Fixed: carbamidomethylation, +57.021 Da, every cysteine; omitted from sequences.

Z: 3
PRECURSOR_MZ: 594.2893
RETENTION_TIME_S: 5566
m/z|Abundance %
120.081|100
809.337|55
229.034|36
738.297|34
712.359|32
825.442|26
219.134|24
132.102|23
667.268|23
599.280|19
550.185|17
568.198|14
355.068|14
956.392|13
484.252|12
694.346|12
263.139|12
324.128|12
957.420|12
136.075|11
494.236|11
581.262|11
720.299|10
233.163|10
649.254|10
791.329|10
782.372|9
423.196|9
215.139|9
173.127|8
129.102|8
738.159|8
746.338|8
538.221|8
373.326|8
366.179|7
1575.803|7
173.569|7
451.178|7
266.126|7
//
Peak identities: y1 +L at 132.102, y2 +S at 219.134, y5 +HGA at 484.252, y6 +D at 599.280, y7 +L at 712.359, y8 +L at 825.442, b3 +EGH at 324.128, b5 +ED at 568.198, b6 +V at 667.268, b7 +A at 738.297, b8 +A at 809.337, b9 +F at 956.392, b14(2+) at 746.338, y6-H2O at 581.262, y7-H2O at 694.346, b5-H2O at 550.185, b6-H2O at 649.254, b7-H2O at 720.299, b8-H2O at 791.329, HGA internal at 266.126, LDHG internal at 423.196, Imm-F at 120.081
Top hit: EGHEDVAAFLLDHGASL
Confidence in the match: 99%
PTMs: none
Calculated mass: 1779.8428 Da
Error: +1.8 ppm
Protein match: Ankyrin-3 (ANK3, Q12955)
Position in protein: 542-558
Taxon: Homo sapiens
Measured neutral mass: 1779.846 Da
Residues whose order the peaks leave open: E1-H3, E4-D5, H13-G14

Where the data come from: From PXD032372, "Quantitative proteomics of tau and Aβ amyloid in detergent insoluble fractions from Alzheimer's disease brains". Origin (species): Homo sapiens. Sample conditions: material: frontal cortex; clinical group: Alzheimer's disease. Digestion protease: trypsin. Which instrument and fragmentation? Orbitrap Eclipse and HCD.